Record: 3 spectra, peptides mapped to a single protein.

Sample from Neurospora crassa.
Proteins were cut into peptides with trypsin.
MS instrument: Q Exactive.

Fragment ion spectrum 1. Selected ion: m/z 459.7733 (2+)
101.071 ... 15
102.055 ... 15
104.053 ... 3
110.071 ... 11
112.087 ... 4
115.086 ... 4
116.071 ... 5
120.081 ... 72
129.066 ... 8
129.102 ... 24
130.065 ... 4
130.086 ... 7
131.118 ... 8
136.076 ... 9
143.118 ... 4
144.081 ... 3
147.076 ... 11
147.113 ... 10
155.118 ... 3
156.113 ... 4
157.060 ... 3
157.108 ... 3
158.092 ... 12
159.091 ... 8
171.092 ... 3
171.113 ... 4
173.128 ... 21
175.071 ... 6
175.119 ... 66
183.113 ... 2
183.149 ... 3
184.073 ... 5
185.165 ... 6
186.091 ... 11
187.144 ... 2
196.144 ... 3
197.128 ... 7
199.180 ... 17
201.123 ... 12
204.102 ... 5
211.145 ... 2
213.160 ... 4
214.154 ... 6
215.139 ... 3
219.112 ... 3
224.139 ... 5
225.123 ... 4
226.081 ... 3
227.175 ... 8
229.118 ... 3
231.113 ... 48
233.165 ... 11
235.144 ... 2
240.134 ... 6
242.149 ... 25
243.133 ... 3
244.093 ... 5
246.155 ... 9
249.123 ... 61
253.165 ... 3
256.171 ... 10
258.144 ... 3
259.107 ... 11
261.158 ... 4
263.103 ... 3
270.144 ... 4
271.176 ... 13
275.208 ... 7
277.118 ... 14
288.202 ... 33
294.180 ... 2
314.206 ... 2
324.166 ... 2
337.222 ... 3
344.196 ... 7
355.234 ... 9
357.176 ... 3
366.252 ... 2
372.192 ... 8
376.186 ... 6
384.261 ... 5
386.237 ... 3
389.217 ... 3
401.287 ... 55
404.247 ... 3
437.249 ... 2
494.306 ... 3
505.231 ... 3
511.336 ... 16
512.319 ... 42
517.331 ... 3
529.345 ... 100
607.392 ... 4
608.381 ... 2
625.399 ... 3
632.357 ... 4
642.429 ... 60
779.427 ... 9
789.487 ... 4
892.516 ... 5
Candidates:
- EFIQLLR 99%
Marked peaks:
101.071  imm. Q
102.055  a1
112.087  imm. R-NH3
120.081  imm. F
157.108  y1-H2O
158.092  y1-NH3
175.119  y1
199.180  int. LL-CO
214.154  int. IQ-CO
227.175  int. LL
233.165  int. FI-CO
242.149  int. IQ
249.123  a2
259.107  b2-H2O
261.158  int. FI
271.176  y2-NH3
277.118  b2
288.202  y2
355.234  int. IQL
372.192  b3-H2O
384.261  y3-NH3
389.217  int. FIQ
401.287  y3
511.336  y4-H2O
512.319  y4-NH3
529.345  y4
625.399  y5-NH3
642.429  y5

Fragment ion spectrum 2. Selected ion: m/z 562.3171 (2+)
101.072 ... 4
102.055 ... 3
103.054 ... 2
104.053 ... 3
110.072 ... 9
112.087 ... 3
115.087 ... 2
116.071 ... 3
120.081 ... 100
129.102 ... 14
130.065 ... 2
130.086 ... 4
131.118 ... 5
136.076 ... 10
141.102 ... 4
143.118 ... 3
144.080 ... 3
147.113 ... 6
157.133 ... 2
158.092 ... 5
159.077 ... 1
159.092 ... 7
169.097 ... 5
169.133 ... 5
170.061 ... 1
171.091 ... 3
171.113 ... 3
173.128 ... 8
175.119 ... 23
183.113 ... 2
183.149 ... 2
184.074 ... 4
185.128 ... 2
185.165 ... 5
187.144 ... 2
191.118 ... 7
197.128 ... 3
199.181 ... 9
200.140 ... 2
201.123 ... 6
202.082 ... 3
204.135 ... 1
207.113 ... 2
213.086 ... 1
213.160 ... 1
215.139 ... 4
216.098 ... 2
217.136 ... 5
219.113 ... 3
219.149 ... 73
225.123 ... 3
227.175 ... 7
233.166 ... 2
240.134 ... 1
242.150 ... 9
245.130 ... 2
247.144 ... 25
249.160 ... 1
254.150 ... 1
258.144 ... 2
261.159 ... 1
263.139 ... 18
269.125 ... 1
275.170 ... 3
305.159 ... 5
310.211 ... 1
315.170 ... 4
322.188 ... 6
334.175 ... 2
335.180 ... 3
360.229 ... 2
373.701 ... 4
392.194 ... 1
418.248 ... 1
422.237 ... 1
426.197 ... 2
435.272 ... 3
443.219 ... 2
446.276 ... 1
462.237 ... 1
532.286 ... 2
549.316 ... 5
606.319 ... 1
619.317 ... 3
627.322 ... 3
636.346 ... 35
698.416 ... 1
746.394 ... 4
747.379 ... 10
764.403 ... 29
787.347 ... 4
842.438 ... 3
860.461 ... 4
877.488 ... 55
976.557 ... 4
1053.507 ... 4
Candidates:
- FVLQSNLFR 99%
Marked peaks:
101.072  imm. Q
112.087  imm. R-NH3
120.081  imm. F
158.092  y1-NH3
175.119  y1
185.165  int. VL-CO
202.082  int. SN
213.160  int. VL
216.098  int. QS
219.149  a2
233.166  int. LF-CO
242.150  int. LQ
247.144  b2
261.159  int. LF
305.159  y2-NH3
322.188  y2
360.229  b3
373.701  y6-H2O++
418.248  y3-NH3
435.272  y3
462.237  int. SNLF
532.286  y4-NH3
549.316  y4
619.317  y5-NH3
636.346  y5
746.394  y6-H2O
747.379  y6-NH3
764.403  y6
860.461  y7-NH3
877.488  y7
976.557  y8

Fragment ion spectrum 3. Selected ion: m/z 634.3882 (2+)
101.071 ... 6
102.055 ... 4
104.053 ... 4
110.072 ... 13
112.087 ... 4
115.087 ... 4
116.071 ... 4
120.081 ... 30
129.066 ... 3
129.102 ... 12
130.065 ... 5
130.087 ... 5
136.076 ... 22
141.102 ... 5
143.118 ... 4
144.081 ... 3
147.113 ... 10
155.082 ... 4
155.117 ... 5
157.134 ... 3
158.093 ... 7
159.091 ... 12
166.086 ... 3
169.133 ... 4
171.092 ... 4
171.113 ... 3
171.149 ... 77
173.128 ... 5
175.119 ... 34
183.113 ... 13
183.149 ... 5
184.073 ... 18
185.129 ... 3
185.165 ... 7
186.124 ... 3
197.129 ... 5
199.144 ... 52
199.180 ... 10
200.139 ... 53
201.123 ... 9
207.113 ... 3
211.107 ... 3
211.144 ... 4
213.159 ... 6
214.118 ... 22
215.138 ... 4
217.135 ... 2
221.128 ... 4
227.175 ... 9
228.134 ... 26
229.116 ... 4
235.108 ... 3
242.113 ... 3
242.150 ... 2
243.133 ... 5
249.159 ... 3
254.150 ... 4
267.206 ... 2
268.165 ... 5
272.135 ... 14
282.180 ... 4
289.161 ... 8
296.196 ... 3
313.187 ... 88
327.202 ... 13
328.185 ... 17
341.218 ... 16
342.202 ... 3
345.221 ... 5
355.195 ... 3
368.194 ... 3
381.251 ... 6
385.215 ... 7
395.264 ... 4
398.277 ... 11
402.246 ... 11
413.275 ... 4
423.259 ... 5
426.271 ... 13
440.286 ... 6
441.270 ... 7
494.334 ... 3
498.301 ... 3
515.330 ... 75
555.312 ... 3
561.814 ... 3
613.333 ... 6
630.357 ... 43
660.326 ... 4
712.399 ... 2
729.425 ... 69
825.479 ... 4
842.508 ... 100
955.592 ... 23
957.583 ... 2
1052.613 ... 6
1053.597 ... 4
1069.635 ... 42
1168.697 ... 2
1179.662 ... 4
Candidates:
- VVNILVDIINR 99%
Marked peaks:
112.087  imm. R-NH3
158.093  y1-NH3
171.149  a2
175.119  y1
185.165  int. LV-CO
186.124  int. VN-CO
199.144  b2
199.180  int. IL-CO
200.139  int. NI-CO
201.123  int. DI-CO
213.159  int. LV
214.118  int. VN
227.175  int. IL
228.134  int. NI
229.116  int. DI
272.135  y2-NH3
289.161  y2
313.187  b3
327.202  int. VNI
328.185  int. LVD
341.218  int. NIL
342.202  int. DII
385.215  y3-NH3
398.277  a4
402.246  y3
426.271  b4
440.286  int. VNIL
441.270  int. ILVD
498.301  y4-NH3
515.330  y4
613.333  y5-NH3
630.357  y5
712.399  y6-NH3
729.425  y6
825.479  y7-NH3
842.508  y7
955.592  y8
1052.613  y9-NH3
1069.635  y9
1168.697  y10

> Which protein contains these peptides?
Nuclear pore complex subunit Nup192 (NCU00273, Q7RZU0).